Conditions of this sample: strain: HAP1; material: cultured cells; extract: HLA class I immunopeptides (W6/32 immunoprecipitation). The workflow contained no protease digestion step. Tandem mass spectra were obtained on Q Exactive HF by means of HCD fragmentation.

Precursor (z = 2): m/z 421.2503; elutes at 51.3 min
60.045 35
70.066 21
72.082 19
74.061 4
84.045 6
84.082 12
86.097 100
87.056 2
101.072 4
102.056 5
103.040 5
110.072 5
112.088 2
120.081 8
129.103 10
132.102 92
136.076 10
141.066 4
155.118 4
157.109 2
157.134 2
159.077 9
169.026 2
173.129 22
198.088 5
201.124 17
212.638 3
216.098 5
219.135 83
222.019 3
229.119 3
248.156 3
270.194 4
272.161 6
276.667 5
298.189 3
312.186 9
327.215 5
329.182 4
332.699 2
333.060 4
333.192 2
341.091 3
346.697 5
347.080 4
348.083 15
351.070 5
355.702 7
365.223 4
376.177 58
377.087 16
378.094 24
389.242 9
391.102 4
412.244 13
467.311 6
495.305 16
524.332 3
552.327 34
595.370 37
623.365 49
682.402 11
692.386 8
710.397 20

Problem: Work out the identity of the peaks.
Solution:
- 132.102: y(1)
- 219.135: y(2)
- 270.194: b(2)
- 327.215: b(3)
- 212.638: b(4)(2+)
- 495.305: b(5)
- 248.156: b(5)(2+)
- 552.327: b(6)
- 276.667: b(6)(2+)
- 623.365: b(7)
- 312.186: b(7)(2+)
- 710.397: b(8)
- 355.702: b(8)(2+)
- 201.124: y(2)-18
- 272.161: y(3)-18
- 329.182: y(4)-18
- 692.386: b(8)-18
- 346.697: b(8)-18(2+)
- 467.311: a(5)
- 524.332: a(6)
- 595.370: a(7)
- 682.402: a(8)
- 412.244: prec-18(2+)
- 141.066: int. AS-18
- 159.077: int. AS
- 198.088: int. GAS-18
- 216.098: int. GAS
- 60.045: imm. S
- 70.066: imm. P
- 86.097: imm. L/I
- 112.088: imm. R-17

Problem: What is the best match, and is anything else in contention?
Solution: RLGPAGASL
Conf.: firm, 99%

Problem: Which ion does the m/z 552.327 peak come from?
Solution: Ion: b(6). m/z: 552.327. Corresponds to the first 6 residues (RLGPAG), charge 1+.

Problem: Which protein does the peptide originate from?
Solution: Transcription factor Sp8 (SP8, Q8IXZ3), residues 342 to 350; number of other genes with the same peptide: 1.